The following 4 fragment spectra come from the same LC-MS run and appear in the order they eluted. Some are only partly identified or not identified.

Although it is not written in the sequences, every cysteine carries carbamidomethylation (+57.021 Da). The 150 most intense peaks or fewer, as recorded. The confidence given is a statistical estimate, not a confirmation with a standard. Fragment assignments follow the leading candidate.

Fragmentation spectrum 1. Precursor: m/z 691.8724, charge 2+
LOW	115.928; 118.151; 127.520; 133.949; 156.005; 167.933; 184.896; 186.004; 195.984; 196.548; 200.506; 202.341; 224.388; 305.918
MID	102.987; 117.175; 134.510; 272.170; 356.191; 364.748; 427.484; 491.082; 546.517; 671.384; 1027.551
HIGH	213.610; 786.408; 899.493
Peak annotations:
- 899.493: y7
- 786.408: y6
- 1027.551: y8
- 671.384: y5
- 356.191: b3
- 272.170: y2
Rank 1: INQQLDTK(+42.01)QPR
Probability correct: 0.99
Also possible: none in contention
Matched intensity: 44%
Bonds covered: 5 of 10

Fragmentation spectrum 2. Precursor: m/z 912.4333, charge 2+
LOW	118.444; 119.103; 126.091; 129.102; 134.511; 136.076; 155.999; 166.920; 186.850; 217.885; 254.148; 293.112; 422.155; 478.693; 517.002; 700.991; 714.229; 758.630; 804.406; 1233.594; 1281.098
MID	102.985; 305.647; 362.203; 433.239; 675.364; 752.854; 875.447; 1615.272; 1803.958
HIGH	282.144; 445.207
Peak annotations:
- 282.144: b2-NH3
- 445.207: b3-NH3
- 875.447: y8
- 675.364: y6
- 433.239: y4
- 362.203: y3
- 136.076: immonium Y
- 126.091: immonium K(ac)-NH3
- 293.112: internal YE
- 804.406: y7
- 1233.594: y11
- 422.155: internal YEE
- 129.102: y1-H2O
Rank 1: QK(+42.01)YEETQAELEASQK
Probability correct: 0.90
Also possible: none in contention
Matched intensity: 61%
Bonds covered: 6 of 14
From protein: Myosin-4 (Myh4, Q5SX39)

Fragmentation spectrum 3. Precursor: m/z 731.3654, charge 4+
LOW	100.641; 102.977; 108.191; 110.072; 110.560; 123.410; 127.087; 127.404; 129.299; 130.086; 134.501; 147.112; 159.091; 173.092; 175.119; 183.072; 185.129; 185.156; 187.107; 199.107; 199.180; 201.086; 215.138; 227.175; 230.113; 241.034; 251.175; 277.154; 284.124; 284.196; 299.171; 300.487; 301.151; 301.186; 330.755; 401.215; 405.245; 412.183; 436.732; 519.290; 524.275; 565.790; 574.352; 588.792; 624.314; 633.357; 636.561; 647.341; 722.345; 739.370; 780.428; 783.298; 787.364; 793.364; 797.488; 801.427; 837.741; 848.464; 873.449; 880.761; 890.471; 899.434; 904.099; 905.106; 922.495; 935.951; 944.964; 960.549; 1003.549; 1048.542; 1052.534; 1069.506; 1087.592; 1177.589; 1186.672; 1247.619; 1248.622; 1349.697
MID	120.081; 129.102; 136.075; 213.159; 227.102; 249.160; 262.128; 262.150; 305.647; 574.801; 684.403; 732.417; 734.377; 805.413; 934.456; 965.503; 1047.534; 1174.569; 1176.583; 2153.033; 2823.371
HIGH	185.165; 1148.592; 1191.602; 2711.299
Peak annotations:
- 185.165: a2
- 934.456: y8
- 213.159: b2
- 1047.534: y9
- 136.075: immonium Y
- 2823.371: y23
- 734.377: y6
- 805.413: y7
- 1176.583: y10
- 262.150: y2
- 624.314: y11 2+
- 1247.619: y11
- 1248.622: y11 M+1
- 904.099: y22 3+
- 284.196: b3
- 159.091: immonium W
- 524.275: y9 2+
- 175.119: y1
- 519.290: y4
- 647.341: y5
- 301.151: internal TQA
- 1048.542: y9 M+1
- 588.792: y10 2+
- 1177.589: y10 M+1
Rank 1: VLAEWK(+42.01)QKYEETQAELEASQKESR
Probability correct: 0.65
Also possible: VLAEWKQK(+42.01)YEETQAELEASQKESR (prob. 0.35)
From protein: Myosin-4 (Myh4, Q5SX39)

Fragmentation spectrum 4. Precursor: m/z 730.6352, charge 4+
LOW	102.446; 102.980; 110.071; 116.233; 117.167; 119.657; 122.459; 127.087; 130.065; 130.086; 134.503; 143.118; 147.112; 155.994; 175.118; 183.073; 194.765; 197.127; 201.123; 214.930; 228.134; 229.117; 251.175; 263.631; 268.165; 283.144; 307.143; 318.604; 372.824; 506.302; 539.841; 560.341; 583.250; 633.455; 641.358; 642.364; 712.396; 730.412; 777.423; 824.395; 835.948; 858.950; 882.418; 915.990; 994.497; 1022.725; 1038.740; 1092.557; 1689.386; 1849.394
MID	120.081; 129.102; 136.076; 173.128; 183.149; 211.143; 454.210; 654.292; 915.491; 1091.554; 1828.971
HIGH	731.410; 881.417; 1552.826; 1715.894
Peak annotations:
- 881.417: y8
- 1715.894: b15
- 1552.826: b14
- 136.076: immonium Y
- 183.149: internal LP-CO
- 654.292: y5
- 1828.971: b16
- 129.102: y1-H2O
- 454.210: y3
- 120.081: immonium F
- 211.143: internal LP
- 1091.554: y10
- 994.497: y9
- 641.358: b6
- 268.165: internal PIG
- 824.395: y7
- 201.123: internal LD-CO
- 583.250: y4
- 712.396: b7
- 1092.557: y10 M+1
- 228.134: internal NL
- 143.118: immonium K(ac)
- 307.143: y2
- 229.117: internal LD
- 147.112: y1
- 130.086: y1-NH3
- 882.418: y8 M+1
- 642.364: b6 M+1
Rank 1: KAEAQIAAKNLDK(+42.01)EYLPIGGLAEFCK
Probability correct: 0.75
Also possible: KAEAQIAAK(+42.01)NLDKEYLPIGGLAEFCK (prob. 0.20)
From protein: Aspartate aminotransferase, mitochondrial (Got2, P05202)

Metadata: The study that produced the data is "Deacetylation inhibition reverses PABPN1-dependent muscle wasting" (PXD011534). The biological source of the sample is Mus musculus. Experimental condition: genotype: PABPN1 knockdown (shRNA); extract: acetyl-lysine peptide enrichment. For digestion, trypsin was used. Source instrument: Q Exactive.